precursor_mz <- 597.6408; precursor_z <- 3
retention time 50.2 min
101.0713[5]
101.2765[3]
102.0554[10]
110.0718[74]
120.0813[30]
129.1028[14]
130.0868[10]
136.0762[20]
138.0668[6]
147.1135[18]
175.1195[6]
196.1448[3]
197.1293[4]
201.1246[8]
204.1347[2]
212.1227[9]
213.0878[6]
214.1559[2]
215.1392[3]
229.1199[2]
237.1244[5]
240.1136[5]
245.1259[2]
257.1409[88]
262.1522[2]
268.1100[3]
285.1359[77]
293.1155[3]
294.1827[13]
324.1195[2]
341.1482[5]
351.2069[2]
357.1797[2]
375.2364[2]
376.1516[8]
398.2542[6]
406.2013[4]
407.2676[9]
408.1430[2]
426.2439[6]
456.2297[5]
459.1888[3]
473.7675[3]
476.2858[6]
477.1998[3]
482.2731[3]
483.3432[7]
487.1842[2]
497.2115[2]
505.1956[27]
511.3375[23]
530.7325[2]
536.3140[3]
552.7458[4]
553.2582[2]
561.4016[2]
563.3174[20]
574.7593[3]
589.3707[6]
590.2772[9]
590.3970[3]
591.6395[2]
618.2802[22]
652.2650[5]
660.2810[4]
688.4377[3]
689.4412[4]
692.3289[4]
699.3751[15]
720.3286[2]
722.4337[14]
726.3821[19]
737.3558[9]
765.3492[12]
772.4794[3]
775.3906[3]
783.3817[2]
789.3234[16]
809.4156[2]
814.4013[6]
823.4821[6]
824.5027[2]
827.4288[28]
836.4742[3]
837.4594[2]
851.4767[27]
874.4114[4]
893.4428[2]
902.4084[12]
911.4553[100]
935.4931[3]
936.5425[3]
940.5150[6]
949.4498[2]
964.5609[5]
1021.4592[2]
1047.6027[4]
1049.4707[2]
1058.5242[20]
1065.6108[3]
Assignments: y1 +K = 147.11; y2 +G = 204.13; y3 +F = 351.21; y6 +PDE = 692.33; y10(2+) = 590.28; y13(2+) +TLR = 775.39; y1-18 = 129.10; y1-17 = 130.09; b8-17 = 935.49; b14-17(2+) = 814.40; a1 = 101.07; a2 = 214.16; precursor-18(3+) = 591.64; E immonium = 102.06; F immonium = 120.08
Top hit: QITLRPENFPDEFGK, 0.85
Molecular formula: C81H123N21O25; Precursor error: +0.4 ppm; Explained intensity: 12%; Neutral mass: 1789.901 Da; Residues whose order the peaks leave open: Q1-I2, T3-R5, P6-F9, P10-E12

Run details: Taxon: Saccharomyces cerevisiae. The study screens AMPylated (and phosphorylated) proteins in yeast mitochondria from wild-type cells and cells lacking the SelO-family AMPylase Fmp40. Percoll-purified mitochondria from both strains were analysed label-free, alongside Trx3-myc pull-downs from both backgrounds. A role for Atp16 serine 29 modification in ATP synthase coupling was then tested with point mutants. Sample details: material: mitochondria; genotype: fmp40 deletion; method: Orbitrap Exploris 480, DDA positive mode. The proteins were cleaved with trypsin. Ions fragmented via HCD.